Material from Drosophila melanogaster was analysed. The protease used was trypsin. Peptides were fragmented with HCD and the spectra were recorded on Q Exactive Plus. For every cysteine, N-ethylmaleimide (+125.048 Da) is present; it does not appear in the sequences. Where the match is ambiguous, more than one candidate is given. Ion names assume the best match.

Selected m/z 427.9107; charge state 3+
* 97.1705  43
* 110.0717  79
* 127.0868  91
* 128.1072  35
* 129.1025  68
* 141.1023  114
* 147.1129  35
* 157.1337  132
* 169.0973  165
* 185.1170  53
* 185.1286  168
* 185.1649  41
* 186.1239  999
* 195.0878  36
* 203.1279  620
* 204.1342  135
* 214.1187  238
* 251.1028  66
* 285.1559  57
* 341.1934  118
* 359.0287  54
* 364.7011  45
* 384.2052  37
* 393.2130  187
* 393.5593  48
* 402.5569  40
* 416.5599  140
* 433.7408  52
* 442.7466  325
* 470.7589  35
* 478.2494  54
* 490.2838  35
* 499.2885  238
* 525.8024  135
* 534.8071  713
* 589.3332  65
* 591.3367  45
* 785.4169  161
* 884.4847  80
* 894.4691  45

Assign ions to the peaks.
y1 +K = 147.11, y2 +G = 204.13, y3 +H = 341.19, y4 +H = 478.25, y5 +L = 591.34, y6++ +H = 364.70, y7 +G = 785.42, y7++ = 393.21, y8 +V = 884.48, y8++ = 442.75, y9++ +L = 499.29, y10++ +A = 534.81, b2 +NV = 214.12, b3 +A = 285.16, y1-H2O = 129.10, a2 = 186.12, internal AL-CO = 157.13, internal AL = 185.13, internal GH = 195.09, imm H = 110.07

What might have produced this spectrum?
NVALVGHLHHGK (0.99)

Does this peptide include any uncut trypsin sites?
No site was missed.

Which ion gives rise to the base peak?
Peak at m/z 186.1239, assigned a2: the first 2 residues (NV), charge 1+, minus CO.

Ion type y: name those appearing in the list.
y1, y2, y3, y4, y5, y6, y7, y8, y9 and y10.